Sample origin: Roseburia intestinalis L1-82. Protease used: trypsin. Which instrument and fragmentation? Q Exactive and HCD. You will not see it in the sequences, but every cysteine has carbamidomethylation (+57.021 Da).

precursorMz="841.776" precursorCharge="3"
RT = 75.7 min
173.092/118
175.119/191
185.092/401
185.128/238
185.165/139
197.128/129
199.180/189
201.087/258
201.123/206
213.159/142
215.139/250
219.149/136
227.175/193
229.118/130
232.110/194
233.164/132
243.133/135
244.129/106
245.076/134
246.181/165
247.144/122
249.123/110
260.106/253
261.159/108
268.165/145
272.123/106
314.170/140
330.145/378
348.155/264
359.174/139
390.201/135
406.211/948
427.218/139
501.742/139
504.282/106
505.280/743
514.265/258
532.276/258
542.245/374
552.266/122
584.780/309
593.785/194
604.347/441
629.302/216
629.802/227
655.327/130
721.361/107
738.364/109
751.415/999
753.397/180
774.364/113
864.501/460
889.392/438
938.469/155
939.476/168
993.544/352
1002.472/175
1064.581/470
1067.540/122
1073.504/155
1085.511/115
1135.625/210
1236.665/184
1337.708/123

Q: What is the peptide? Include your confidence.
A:
* IAPSYPSLEDLTTAAEIFVVCVK (almost certain, 99%)

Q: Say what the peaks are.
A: 751.415 y6, 406.211 y3, 505.280 y4, 1064.581 y9, 864.501 y7, 604.347 y5, 185.092 internal PS, 330.145 internal PSY-18, 542.245 internal PSLED, 993.544 y8, 348.155 internal PSY, 201.087 internal AE, 532.276 b5, 514.265 b5-18, 260.106 internal VC, 215.139 internal LT, 185.128 b2, 1135.625 y10, 201.123 internal SL, 232.110 internal VC-28, 1236.665 y11, 939.476 y17-17^2, 246.181 y2, 314.170 internal AEI, 359.174 internal VVC, 427.218 internal PSLE, 219.149 internal FV-28, 390.201 internal EIF, 243.133 internal LE, 245.076 internal ED, 233.164 internal IF-28, 655.327 internal PSLEDL, 229.118 internal DL, 197.128 internal LT-18, 1337.708 y12, 247.144 internal FV, 173.092 internal TA, 261.159 internal IF, 244.129 internal TAA, 504.282 a5, 272.123 internal AAE

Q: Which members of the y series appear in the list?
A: y2, y3, y4, y5, y6, y7, y8, y9, y10, y11 and y12.

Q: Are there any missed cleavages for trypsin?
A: The peptide contains none.

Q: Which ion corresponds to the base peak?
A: The signal at m/z 751.415 corresponds to y6, namely the last 6 residues (FVVCVK), charge 1+.

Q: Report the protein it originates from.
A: Aminotransferase/MSMEI_6121 (RIL182_03212, C7G766), residues 395 to 417.